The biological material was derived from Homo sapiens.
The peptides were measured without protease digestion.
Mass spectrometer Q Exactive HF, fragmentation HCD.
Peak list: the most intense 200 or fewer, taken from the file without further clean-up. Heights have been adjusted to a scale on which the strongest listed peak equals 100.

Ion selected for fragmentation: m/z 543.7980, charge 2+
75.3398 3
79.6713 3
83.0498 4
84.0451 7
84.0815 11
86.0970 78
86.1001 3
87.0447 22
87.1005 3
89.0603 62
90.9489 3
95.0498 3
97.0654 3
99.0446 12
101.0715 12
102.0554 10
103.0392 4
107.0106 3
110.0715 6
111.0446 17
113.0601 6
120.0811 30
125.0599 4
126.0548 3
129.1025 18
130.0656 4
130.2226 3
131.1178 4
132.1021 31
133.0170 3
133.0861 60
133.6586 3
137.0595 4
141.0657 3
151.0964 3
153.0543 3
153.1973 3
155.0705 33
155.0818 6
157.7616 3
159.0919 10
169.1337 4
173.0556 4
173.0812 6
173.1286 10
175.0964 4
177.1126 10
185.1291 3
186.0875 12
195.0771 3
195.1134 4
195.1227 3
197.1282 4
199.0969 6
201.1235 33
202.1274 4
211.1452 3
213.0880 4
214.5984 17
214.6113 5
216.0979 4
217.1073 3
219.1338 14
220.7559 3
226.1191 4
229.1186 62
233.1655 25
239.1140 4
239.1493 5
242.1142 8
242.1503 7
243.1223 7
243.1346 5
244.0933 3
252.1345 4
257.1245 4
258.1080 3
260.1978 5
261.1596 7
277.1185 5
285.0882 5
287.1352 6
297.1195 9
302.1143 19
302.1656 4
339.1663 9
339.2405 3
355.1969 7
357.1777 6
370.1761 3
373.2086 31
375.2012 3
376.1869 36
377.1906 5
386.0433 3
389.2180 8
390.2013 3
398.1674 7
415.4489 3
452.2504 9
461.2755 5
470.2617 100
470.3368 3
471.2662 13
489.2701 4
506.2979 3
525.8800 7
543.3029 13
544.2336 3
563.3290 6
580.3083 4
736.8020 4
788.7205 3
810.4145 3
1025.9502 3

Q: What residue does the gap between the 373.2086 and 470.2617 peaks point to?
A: The observed gap, 97.0531, agrees with the residue mass of proline (P), 97.0528.

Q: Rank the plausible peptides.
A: VEFIQPPGSL
Confidence in the match: 0.99
Close rivals: none

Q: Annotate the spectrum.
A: 470.2617 = y(5); 86.0970 = Imm-L/I; 229.1186 = b(2); 376.1869 = b(3); 201.1235 = a(2); 132.1021 = y(1); 373.2086 = y(4); 120.0811 = Imm-F; 219.1338 = y(2); 471.2662 = y(5) M+1; 101.0715 = Imm-Q; 102.0554 = Imm-E; 452.2504 = y(5)-H2O; 339.1663 = int(PPGS); 389.2180 = int(FIQ); 242.1142 = int(PGS); 355.1969 = y(4)-H2O; 84.0451 = Imm-E-H2O; 377.1906 = b(3) M+1; 461.2755 = a(4); 202.1274 = a(2) M+1; 252.1345 = int(PPG); 489.2701 = b(4); 580.3083 = y(6)-H2O; 87.1005 = Imm-L/I M+1; 390.2013 = int(EFI)

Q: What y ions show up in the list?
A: y1, y2, y4 and y5.